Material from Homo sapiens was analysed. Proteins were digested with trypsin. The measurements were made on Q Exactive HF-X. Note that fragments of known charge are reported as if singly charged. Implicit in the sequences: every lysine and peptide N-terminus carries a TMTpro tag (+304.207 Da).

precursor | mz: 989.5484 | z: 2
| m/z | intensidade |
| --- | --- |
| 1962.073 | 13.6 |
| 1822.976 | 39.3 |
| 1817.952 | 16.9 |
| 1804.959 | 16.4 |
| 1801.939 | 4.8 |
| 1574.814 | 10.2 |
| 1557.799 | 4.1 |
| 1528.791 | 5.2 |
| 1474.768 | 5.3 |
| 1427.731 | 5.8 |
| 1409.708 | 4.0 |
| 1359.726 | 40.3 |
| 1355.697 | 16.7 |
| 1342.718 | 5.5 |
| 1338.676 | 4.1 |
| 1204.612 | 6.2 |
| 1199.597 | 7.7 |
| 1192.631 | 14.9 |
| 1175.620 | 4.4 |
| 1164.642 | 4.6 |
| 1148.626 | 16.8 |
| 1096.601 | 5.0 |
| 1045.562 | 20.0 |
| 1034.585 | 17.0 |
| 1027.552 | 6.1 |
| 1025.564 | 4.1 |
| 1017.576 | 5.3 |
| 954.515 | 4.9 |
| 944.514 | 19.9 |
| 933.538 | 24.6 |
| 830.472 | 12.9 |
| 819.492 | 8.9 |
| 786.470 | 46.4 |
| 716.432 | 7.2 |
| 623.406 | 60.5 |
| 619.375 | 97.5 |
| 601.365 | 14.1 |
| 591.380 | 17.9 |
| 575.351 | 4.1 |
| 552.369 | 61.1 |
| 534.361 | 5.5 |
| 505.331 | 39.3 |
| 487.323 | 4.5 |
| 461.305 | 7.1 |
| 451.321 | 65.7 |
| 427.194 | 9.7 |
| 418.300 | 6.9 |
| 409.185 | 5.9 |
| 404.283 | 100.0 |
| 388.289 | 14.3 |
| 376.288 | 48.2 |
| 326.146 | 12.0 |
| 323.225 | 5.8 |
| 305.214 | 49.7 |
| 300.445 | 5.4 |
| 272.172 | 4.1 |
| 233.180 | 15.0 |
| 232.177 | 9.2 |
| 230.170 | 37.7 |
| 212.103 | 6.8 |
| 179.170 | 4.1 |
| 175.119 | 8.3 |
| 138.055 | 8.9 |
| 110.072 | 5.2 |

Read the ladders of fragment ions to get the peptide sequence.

Precursor m/z 989.5484, charge 2+, neutral mass 1977.082 Da.

y series, C-terminal end first, starting from the mass of water plus a proton (19.018):
y1 451.321: +432.303 = K(+304.21)
y2 552.369: +101.048 = T
y3 623.406: +71.037 = A
y4 786.470: +163.064 = Y
y5 933.538: +147.068 = F
y6 1034.585: +101.047 = T
y7 1148.626: +114.041 = N
y9 1359.726: +211.100 = a gap consistent with N + P
y11 1574.814: +215.088 = a gap consistent with N + T, or Q + S
The gap from the last y ion to the whole peptide (MH+) is 403.28, which corresponds to V with the terminal +304.21

b series, read from the N-terminus, starting from a proton (1.007):
b1 404.283: +403.276 = V with the terminal +304.21
b2 505.331: +101.048 = T
b3 619.375: +114.044 = N
b4 716.432: +97.057 = P
b5 830.472: +114.040 = N
b6 944.514: +114.042 = N
b7 1045.562: +101.048 = T
b8 1192.631: +147.069 = F
b9 1355.697: +163.066 = Y
Subtracting water and the last b ion from MH+: 604.38 = unidentified residues

Assigned peptide VTNPNNTFYATK, theoretical mass 1977.082 Da.

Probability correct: 99%
Marked peaks: 212.10 internal NP | 305.21 cleaved tag | 326.15 internal NPN | 376.29 a1 | 404.28 b1 | 427.19 internal TNPN | 451.32 y1 | 487.32 b2-H2O | 505.33 b2 | 534.36 y2-H2O | 552.37 y2 | 591.38 a3 | 601.37 b3-H2O | 619.38 b3 | 623.41 y3 | 716.43 b4 | 786.47 y4 | 830.47 b5 | 933.54 y5 | 944.51 b6 | 1027.55 b7-H2O | 1034.59 y6 | 1045.56 b7 | 1148.63 y7 | 1164.64 a8 | 1192.63 b8 | 1338.68 b9-NH3 | 1355.70 b9 | 1359.73 y9 | 1409.71 b10-NH3 | 1557.80 y11-NH3 | 1574.81 y11